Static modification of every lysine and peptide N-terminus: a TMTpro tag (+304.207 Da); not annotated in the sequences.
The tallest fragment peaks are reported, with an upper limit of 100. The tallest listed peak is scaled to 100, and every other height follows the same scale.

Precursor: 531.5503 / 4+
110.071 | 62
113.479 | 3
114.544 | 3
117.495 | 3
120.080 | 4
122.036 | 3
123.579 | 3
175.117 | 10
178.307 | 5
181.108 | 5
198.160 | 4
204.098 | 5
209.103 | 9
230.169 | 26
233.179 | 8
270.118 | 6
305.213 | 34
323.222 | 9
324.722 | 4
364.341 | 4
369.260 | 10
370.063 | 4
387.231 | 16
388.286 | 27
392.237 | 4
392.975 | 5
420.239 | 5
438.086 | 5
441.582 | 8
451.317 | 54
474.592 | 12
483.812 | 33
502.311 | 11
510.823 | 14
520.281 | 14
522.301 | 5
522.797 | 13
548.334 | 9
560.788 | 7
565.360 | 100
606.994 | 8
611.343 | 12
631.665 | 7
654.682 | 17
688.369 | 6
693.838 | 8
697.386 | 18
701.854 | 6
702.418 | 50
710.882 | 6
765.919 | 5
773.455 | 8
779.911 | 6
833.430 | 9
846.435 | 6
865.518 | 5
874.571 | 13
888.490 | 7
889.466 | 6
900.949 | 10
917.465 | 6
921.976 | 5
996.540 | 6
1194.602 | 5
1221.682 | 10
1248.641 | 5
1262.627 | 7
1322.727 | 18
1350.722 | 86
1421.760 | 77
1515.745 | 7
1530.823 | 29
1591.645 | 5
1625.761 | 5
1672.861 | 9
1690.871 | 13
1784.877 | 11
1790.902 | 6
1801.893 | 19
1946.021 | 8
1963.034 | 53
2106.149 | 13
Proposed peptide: KHEW(diox)EAHNK 0.90
PTMs: dioxidation on W4; Intensity explained: 54%; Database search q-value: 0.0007; Source protein: Spectrin beta chain, non-erythrocytic 1 (Sptbn1, Q62261); Position in protein: 2206-2214; Order not fixed by the main ion series: none
Annotation: 110.07 [Imm-H]; 181.11 [internal-AH-CO]; 209.10 [internal-AH]; 305.21 [cleaved tag]; 369.26 [b1 2+]; 387.23 [y4 2+]; 451.32 [y1]; 474.59 [b6 3+]; 502.31 [b3 2+]; 520.28 [b7 3+]; 548.33 [y2-NH3]; 560.79 [y6 2+]; 565.36 [y2]; 611.34 [b4 2+]; 693.84 [y8 2+]; 702.42 [y3]; 773.46 [y4]; 779.91 [b7 2+]; 874.57 [b2]; 1221.68 [b4]; 1322.73 [a5]; 1350.72 [b5]; 1421.76 [b6]; 1672.86 [b8]

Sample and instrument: The sample originates from Mus musculus. Protease used: trypsin. Instrument of acquisition: Orbitrap Fusion Lumos.